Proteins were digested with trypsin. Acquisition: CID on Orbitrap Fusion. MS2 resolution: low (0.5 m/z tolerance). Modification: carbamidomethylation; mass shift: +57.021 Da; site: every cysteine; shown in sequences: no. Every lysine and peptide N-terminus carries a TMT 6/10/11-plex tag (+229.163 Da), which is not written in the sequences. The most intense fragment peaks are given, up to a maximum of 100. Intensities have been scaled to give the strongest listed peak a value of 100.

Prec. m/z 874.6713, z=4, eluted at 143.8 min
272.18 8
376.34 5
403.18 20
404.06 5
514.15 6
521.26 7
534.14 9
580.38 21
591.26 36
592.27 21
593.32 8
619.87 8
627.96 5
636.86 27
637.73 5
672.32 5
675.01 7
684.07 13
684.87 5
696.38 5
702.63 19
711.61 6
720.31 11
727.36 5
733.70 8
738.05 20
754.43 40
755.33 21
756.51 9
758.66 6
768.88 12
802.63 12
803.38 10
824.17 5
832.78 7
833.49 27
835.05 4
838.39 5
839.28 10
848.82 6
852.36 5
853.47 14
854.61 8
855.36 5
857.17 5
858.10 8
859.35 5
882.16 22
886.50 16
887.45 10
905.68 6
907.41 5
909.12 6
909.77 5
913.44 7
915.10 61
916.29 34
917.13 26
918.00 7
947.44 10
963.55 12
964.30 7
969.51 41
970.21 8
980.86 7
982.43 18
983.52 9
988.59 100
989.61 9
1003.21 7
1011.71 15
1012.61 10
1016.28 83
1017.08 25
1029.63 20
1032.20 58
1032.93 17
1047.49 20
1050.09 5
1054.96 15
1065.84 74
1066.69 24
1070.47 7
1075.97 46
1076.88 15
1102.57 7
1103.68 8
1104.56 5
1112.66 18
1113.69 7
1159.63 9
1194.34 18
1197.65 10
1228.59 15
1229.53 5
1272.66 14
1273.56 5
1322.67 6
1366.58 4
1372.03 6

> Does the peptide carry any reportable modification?
No, nothing to report.

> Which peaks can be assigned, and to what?
| m/z | ion |
|---|---|
| 272.18 | y2 +PR |
| 403.18 | y3 +M |
| 534.14 | y4 +M |
| 591.26 | y5 +G |
| 754.43 | y6 +Y |
| 853.47 | y7 +V |
| 982.43 | y8 +E |
| 619.87 | y10^2 +QQ |
| 1366.58 | y11 +Q |
| 684.07 | y11^2 |
| 768.88 | y13^2 +AV |
| 947.44 | y16^2 +EVQ |
| 1011.71 | y17^2 +E |
| 1047.49 | y18^2 +A |
| 1112.66 | y19^2 +M |
| 1197.65 | y21^2 +GL |
| 886.50 | b6 |
| 1102.57 | b8 +SE |
| 1159.63 | b9 +G |
| 1272.66 | b10 +L |
| 1016.28 | b17^2 |
| 1065.84 | b18^2 +V |
| 858.10 | b14-H2O^2 |
| 404.06 | y3 M+1 |
| 755.33 | y6 M+1 |
| 854.61 | y7 M+1 |
| 887.45 | b6 M+1 |
| 983.52 | y8 M+1 |
| 1273.56 | b10 M+1 |

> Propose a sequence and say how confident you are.
VAEDLESEGLMAEEVQAVQQQEVYGMMPR [99%]

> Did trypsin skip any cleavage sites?
No site was missed.

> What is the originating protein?
Spectrin alpha chain, non-erythrocytic 1 (SPTAN1, Q13813), residues 1153 to 1181.